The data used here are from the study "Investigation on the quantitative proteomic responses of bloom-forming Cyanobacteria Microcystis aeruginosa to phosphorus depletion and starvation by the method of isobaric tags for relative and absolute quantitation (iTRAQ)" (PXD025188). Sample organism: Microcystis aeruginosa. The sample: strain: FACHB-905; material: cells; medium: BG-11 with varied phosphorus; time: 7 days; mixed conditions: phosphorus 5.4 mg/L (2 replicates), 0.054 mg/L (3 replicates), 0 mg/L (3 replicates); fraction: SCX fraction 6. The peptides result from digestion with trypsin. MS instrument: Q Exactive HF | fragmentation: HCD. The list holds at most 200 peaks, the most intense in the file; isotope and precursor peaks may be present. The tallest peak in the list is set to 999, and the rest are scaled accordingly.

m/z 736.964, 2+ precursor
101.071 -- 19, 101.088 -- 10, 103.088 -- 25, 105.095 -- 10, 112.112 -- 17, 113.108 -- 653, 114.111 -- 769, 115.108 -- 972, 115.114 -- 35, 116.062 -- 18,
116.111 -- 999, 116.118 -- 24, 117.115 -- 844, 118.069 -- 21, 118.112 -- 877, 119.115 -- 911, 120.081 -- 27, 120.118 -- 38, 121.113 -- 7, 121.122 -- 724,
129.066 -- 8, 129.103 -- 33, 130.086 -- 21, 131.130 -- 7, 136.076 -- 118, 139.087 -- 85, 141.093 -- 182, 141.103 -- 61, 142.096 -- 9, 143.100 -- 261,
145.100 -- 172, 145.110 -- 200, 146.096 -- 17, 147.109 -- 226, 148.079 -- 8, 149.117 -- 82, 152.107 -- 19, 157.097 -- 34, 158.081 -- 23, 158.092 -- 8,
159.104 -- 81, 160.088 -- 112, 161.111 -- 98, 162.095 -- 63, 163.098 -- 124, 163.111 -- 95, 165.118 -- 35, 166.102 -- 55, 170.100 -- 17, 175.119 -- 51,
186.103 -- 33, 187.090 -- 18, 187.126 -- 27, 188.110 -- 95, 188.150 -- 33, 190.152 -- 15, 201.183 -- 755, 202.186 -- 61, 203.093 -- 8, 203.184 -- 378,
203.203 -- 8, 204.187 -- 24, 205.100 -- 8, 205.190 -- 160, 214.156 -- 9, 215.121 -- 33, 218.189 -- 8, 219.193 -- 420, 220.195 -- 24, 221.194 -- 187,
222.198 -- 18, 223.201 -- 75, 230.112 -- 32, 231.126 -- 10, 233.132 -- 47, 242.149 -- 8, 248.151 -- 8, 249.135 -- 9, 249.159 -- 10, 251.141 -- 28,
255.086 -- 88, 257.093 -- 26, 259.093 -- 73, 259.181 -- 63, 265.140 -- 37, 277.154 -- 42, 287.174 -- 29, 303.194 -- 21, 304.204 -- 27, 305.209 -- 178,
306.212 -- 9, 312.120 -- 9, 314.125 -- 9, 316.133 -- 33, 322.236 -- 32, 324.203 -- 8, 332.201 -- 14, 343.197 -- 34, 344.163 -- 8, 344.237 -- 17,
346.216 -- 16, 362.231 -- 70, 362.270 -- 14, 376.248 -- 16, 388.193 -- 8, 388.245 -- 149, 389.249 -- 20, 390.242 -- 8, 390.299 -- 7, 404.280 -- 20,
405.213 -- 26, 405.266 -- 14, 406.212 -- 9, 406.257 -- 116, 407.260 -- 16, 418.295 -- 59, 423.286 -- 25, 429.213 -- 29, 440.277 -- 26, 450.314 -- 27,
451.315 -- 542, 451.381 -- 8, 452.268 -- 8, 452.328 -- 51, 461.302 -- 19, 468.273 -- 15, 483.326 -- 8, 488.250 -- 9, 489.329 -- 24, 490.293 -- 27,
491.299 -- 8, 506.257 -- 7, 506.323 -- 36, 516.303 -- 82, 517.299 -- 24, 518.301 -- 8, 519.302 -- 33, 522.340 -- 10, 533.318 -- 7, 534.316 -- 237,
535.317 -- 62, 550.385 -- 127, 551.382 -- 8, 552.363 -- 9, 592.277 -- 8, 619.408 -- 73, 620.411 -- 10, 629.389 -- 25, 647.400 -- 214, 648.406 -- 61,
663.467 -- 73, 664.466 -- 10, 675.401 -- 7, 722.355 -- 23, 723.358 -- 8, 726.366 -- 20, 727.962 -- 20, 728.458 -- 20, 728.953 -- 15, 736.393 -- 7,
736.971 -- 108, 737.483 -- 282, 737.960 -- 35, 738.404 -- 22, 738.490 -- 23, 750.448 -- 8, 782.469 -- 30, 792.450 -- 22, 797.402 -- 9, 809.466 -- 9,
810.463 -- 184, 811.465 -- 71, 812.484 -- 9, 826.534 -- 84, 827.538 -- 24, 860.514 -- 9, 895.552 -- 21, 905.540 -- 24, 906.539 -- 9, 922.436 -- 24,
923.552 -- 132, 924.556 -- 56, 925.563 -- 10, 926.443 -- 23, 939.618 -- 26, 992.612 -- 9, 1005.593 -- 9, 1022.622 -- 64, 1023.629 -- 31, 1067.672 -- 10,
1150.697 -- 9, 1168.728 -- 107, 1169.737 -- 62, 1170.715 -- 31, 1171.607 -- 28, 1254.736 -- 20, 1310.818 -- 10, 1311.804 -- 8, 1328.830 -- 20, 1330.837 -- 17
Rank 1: [iTRAQ8plex]-TQIYLVK[iTRAQ8plex] (very strong, 99%)
Chemical formula: C55[13C]14H117N15[15N]2O17
Calculated mass: 1471.9224 Da
Cleavages seen: 6 of 6
Organism: Microcystis aeruginosa
Precursor neutral mass: 1471.913 Da
Order not shown by the fragments: none
Peak labels: 101.07 [imm(Q)], 113.11 [reporter ion], 114.11 [reporter ion], 115.11 [reporter ion], 115.11 [reporter ion], 116.11 [reporter ion], 116.12 [reporter ion], 117.12 [reporter ion], 118.11 [reporter ion], 119.12 [reporter ion], 120.12 [reporter ion], 121.11 [reporter ion], 121.12 [reporter ion], 136.08 [imm(Y)], 305.21 [tag ion], 306.21 [tag ion isotope], 405.21 [int QIY], 406.26 [b1], 407.26 [b1 isotope], 451.32 [y1], 506.32 [a2], 516.30 [b2-H2O], 517.30 [b2-NH3], 518.30 [b2-NH3 isotope], 534.32 [b2], 535.32 [b2 isotope], 550.39 [y2], 619.41 [a3], 620.41 [a3 isotope], 629.39 [b3-H2O], 647.40 [b3], 648.41 [b3 isotope], 663.47 [y3], 664.47 [y3 isotope], 727.96 [prec-H2O++], 728.46 [prec-NH3++], 728.95 [prec-NH3++ isotope], 782.47 [a4], 792.45 [b4-H2O], 810.46 [b4], 811.47 [b4 isotope], 826.53 [y4], 827.54 [y4 isotope], 895.55 [a5], 905.54 [b5-H2O], 906.54 [b5-H2O isotope], 923.55 [b5], 924.56 [b5 isotope], 925.56 [b5 2nd isotope], 939.62 [y5], 1005.59 [b6-NH3], 1022.62 [b6], 1023.63 [b6 isotope], 1067.67 [y6]